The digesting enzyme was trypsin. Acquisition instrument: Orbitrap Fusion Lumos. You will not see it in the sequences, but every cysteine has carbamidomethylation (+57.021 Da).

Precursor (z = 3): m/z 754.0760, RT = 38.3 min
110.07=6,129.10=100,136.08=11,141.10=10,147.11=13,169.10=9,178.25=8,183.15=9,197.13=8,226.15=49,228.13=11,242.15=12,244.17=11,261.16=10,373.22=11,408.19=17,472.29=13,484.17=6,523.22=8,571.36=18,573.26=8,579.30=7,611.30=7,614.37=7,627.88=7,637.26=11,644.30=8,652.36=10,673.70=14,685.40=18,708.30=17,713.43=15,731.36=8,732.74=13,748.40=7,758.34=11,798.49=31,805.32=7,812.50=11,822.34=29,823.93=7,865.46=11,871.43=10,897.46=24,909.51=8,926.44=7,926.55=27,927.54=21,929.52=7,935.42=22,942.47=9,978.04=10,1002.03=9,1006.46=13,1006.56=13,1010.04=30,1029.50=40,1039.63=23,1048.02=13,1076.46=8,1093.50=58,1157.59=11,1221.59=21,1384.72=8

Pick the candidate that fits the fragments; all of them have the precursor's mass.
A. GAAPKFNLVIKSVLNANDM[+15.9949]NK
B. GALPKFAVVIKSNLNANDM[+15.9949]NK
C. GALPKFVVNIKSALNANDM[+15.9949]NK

The peptide is GALPKFVVNIKSALNANDM[+15.9949]NK (C).

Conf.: 99%
Ions assigned:
| m/z | ion |
|---|---|
| 147.11 | y1 |
| 261.16 | y2 |
| 408.19 | y3 |
| 523.22 | y4 |
| 637.26 | y5 |
| 708.30 | y6 |
| 822.34 | y7 |
| 935.42 | y8 |
| 1006.46 | y9 |
| 1093.50 | y10 |
| 1221.59 | y11 |
| 611.30 | y11++ |
| 823.93 | y15++ |
| 897.46 | y16++ |
| 1010.04 | y18++ |
| 673.70 | y18+++ |
| 242.15 | b3 |
| 614.37 | b6 |
| 713.43 | b7 |
| 812.50 | b8 |
| 926.55 | b9 |
| 1039.63 | b10 |
| 627.88 | b12++ |
| 129.10 | y1-H2O |
| 573.26 | y5-CH4SO |
| 644.30 | y6-CH4SO |
| 758.34 | y7-CH4SO |
| 805.32 | y7-NH3 |
| 871.43 | y8-CH4SO |
| 942.47 | y9-CH4SO |
| 1029.50 | y10-CH4SO |
| 1076.46 | y10-NH3 |
| 1157.59 | y11-CH4SO |
| 579.30 | y11-CH4SO++ |
| 1384.72 | y13-CH4SO |
| 865.46 | y16-CH4SO++ |
| 978.04 | y18-CH4SO++ |
| 909.51 | b9-NH3 |
| 732.74 | precursor-CH4SO+++ |
| 748.40 | precursor-NH3+++ |
| 226.15 | int PK |
| 228.13 | int NI |
| 373.22 | int PKF |
| 472.29 | int PKFV |
| 571.36 | int PKFVV |
| 685.40 | int PKFVVN |